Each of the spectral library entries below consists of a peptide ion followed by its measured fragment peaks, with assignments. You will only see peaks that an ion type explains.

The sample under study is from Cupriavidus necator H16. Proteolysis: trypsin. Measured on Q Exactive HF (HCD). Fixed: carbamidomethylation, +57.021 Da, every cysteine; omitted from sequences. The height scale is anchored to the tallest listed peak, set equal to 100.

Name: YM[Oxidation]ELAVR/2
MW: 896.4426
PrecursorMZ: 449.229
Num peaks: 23
72.082 30 immonium V
84.045 7 immonium E-H2O
86.097 75 immonium L/I
102.055 8 immonium E
136.076 100 immonium Y
158.092 4 y(1)-NH3
175.119 23 y(1)
247.108 18 b(2)-CH4SO
257.161 3 y(2)-NH3
274.188 6 y(2)
277.085 3 internal-M[Oxidation]E
311.106 13 b(2)
335.697 12 y(6)-CH4SO^2
345.225 17 y(3)
367.697 6 y(6)^2
376.150 3 b(3)-CH4SO
417.230 33 parent-CH4SO^2
440.148 5 b(3)
458.309 22 y(4)
569.341 6 y(5)-H2O
587.352 59 y(5)
670.388 11 y(6)-CH4SO
734.385 7 y(6)
P(correct): 99%

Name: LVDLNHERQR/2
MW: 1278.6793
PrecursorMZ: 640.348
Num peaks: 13
101.071 9 immonium Q
102.055 6 immonium E
110.072 15 immonium H
175.119 19 y(1)
185.165 18 a(2)
213.160 9 b(2)
300.192 9 a(3)
328.187 52 b(3)
821.415 5 b(7)
839.426 100 y(6)
934.502 4 y(7)-H2O
952.511 58 y(7)
1166.606 10 y(9)
P(correct): 95%

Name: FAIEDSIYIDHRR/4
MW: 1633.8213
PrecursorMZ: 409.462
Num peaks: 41
120.081 33 immonium F
136.076 34 immonium Y
157.133 7 internal-AI-CO
173.129 4 internal-SI-CO
175.119 17 y(1)
185.129 5 internal-AI
191.118 11 a(2)
201.124 2 internal-SI
219.113 15 b(2)
226.130 3 y(3)-NH3^2
229.119 3 internal-ID
234.643 60 y(3)^2
243.134 6 internal-IE
249.160 14 internal-IY-CO
277.155 3 internal-IY
292.157 8 y(4)^2
294.168 3 internal-HR
332.197 6 b(3)
339.693 3 y(5)-H2O^2
340.184 3 y(5)-NH3^2
348.699 16 y(5)^2
358.161 6 internal-IED
421.225 22 y(6)-H2O^2
430.230 100 y(6)^2
451.252 5 y(3)-NH3
461.239 4 b(4)
468.279 6 y(3)
477.766 3 y(7)-H2O^2
486.772 15 y(7)^2
530.292 6 y(8)^2
566.279 7 y(4)-NH3
576.266 4 b(5)
578.798 3 y(9)-H2O^2
583.307 4 y(4)
587.802 5 y(9)^2
635.305 2 a(6)
643.318 5 y(10)-H2O^2
645.290 3 b(6)-H2O
652.323 7 y(10)^2
663.299 4 b(6)
679.364 3 y(5)-NH3
P(correct): 99%

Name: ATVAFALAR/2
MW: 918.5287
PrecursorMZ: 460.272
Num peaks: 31
72.082 100 immonium V
74.061 8 immonium T
86.097 78 immonium L/I
120.081 16 immonium F
143.118 12 internal-VA-CO
145.097 29 a(2)
155.082 12 b(2)-H2O
157.134 34 internal-AL-CO
171.113 14 internal-VA
173.092 30 b(2)
173.129 14 internal-TV-CO
175.119 17 y(1)
183.113 4 internal-TV-H2O
185.129 14 internal-AL
191.118 3 internal-AF-CO
201.124 8 internal-TV
219.113 5 internal-AF
229.130 3 y(2)-NH3
246.157 7 y(2)
254.150 46 b(3)-H2O
272.160 11 b(3)
289.177 4 y(5)^2
290.150 4 internal-AFA
342.214 3 y(3)-NH3
343.197 4 b(4)
359.240 12 y(3)
430.277 31 y(4)
472.253 4 b(5)-H2O
577.346 63 y(5)
648.383 66 y(6)
747.451 21 y(7)
P(correct): 99%

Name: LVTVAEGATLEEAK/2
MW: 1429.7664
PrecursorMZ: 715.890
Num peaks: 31
129.102 7 y(1)-H2O
147.113 8 y(1)
185.165 75 a(2)
201.087 6 internal-AE
201.124 31 y(2)-NH3
213.160 60 b(2)
218.150 10 y(2)
272.161 12 internal-TVA
296.197 37 b(3)-H2O
314.207 37 b(3)
329.181 5 y(3)-H2O
347.192 10 y(3)
371.228 4 internal-VTVA
385.281 5 a(4)
395.265 18 b(4)-H2O
401.204 4 y(8)-NH3^2
413.276 4 b(4)
466.301 4 b(5)-H2O
476.235 13 y(4)
484.315 3 b(5)
589.319 9 y(5)
690.367 16 y(6)
707.382 4 parent-NH3^2
761.404 8 y(7)
818.426 52 y(8)
929.456 6 y(9)-H2O
947.468 46 y(9)
1000.495 4 y(10)-H2O
1018.505 100 y(10)
1117.574 23 y(11)
1218.622 45 y(12)
P(correct): 99%

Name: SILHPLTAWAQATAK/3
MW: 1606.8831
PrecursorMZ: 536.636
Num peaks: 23
129.102 36 y(1)-H2O
130.086 16 y(1)-NH3
147.113 24 y(1)
159.092 100 immonium W
173.129 65 a(2)
187.107 9 y(4)-NH3^2
201.124 19 b(2)
218.150 14 y(2)
319.198 13 y(3)
379.695 18 y(7)-NH3^2
390.235 19 y(4)
423.272 9 a(4)
451.267 27 b(4)
500.285 11 y(5)-H2O
501.266 16 y(5)-NH3
518.294 25 y(5)
589.331 70 y(6)
744.439 16 b(7)-H2O
762.452 10 b(7)
775.410 22 y(7)
815.478 20 b(8)-H2O
833.488 22 b(8)
1157.634 15 y(11)
P(correct): 99%